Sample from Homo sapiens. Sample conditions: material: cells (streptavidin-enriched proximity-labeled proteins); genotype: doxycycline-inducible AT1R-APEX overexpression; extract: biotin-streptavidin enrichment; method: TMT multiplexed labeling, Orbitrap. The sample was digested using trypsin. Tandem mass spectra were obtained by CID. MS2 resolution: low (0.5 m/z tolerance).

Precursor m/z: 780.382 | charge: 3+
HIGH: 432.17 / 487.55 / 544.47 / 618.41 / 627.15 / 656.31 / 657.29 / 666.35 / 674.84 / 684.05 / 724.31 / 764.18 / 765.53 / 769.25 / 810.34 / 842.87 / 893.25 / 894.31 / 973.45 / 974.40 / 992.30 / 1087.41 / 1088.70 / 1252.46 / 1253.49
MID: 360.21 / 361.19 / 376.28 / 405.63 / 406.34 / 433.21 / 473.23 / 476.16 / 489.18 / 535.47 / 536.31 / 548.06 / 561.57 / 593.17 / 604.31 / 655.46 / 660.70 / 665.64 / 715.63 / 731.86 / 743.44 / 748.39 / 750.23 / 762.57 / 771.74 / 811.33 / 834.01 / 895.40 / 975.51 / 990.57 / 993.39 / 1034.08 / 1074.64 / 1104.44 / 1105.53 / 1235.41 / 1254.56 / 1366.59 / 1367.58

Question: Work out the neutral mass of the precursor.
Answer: 2338.124 Da, i.e. (m/z − 1.00728) × 3.

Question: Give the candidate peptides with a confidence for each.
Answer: [+229.1629]-LAAGNPGYNPYVEC[+57.0215]QDSVR 99%

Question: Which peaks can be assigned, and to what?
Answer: 361.19 = y3 +SVR; 476.16 = y4 +D; 604.31 = y5 +Q; 764.18 = y6 +C[+57.0215]; 893.25 = y7 +E; 992.30 = y8 +V; 1252.46 = y10 +PY; 627.15 = y10++; 1366.59 = y11 +N; 684.05 = y11++; 765.53 = y12++ +Y; 842.87 = y14++ +PG; 656.31 = b5; 810.34 = b7 +PG; 405.63 = b7++; 973.45 = b8 +Y; 1087.41 = b9 +N; 544.47 = b9++; 593.17 = b10++ +P; 724.31 = b12++ +YV; 1235.41 = y10-NH3; 674.84 = b11++ or y11-H2O++; 657.29 = b5 M+1; 811.33 = b7 M+1; 894.31 = y7 M+1; 993.39 = y8 M+1

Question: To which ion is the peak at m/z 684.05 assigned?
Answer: m/z 684.05, ion y11++, the last 11 residues (NPYVECQDSVR), charge 2+.

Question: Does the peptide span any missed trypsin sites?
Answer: Missed cleavages: none.

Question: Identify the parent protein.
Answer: Lipolysis-stimulated lipoprotein receptor (LSR, Q86X29), residues 153 to 171.